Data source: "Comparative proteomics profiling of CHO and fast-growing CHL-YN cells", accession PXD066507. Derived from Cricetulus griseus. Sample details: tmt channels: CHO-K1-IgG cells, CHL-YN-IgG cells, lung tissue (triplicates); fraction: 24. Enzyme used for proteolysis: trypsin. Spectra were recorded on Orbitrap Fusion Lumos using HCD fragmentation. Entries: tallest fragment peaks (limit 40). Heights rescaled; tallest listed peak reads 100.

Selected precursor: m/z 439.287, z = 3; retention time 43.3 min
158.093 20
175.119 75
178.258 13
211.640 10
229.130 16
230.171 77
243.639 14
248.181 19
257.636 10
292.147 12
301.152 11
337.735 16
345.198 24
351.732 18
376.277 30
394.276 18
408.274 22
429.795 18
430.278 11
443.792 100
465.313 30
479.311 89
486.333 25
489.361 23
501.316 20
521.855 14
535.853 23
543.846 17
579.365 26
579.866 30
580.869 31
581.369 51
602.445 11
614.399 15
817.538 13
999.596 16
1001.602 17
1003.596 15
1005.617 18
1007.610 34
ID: [TMT6plex]-DK[TMT6plex]IAALAR
How sure: 99%
Modifications: a TMT 6/10/11-plex tag on the N-terminus and a TMT 6/10/11-plex tag on K2
Matched intensity: 51%
Cleavages seen: 7 of 7
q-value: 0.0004
Species: Cricetulus griseus
Neutral mass: 1314.839 Da
Fragment assignments:
ion	m/z
y1-NH3	158.093
y1	175.119
y2-NH3	229.130
cleaved tag	230.171
b1	345.198
b2²⁺	351.732
b3²⁺	408.274
y4	430.278
b4²⁺	443.792
b5²⁺	479.311
y7²⁺	486.333
y5	501.316
b6²⁺	535.853
y6	614.399